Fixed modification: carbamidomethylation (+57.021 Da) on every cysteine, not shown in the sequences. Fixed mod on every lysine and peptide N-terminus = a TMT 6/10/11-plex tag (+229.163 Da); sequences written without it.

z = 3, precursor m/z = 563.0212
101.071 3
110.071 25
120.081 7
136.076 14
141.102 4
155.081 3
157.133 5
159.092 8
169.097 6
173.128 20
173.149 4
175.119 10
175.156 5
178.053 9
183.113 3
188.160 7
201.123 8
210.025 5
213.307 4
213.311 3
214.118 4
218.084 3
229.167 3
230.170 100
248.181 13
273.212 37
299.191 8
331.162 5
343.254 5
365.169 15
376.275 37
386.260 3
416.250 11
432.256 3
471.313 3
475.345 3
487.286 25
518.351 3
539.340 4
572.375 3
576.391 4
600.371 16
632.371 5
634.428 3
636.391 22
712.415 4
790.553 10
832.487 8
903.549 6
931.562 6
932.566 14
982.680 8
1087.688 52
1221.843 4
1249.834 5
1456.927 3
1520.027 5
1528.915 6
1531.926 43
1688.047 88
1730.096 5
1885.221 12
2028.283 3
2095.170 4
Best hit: WAIPAEGKK
Confidence in the match: good
Modified residues: only the fixed ones | Formula: C71[13C]12H134N15[15N]3O18 | Calculated monoisotopic mass: 1686.0437 Da | Bond coverage: 5 of 8 | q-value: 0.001 | Protein match: Mitochondrial thiamine pyrophosphate carrier (SLC25A19, Q9HC21) | Observed mass: 1686.042 Da
Peak identities: 159.092 is Imm-W, 230.170 is tag ion, 376.275 is y1, 416.250 is b1, 487.286 is b2, 572.375 is a3, 600.371 is b3, 712.415 is PAEGK internal, 790.553 is y3, 1087.688 is y6

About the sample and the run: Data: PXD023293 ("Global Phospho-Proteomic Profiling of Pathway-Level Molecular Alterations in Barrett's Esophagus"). organism=Homo sapiens. Proteins were proteolysed with trypsin. Source instrument: Q Exactive HF-X. Charge deconvolution was applied to those fragments whose charge was readable.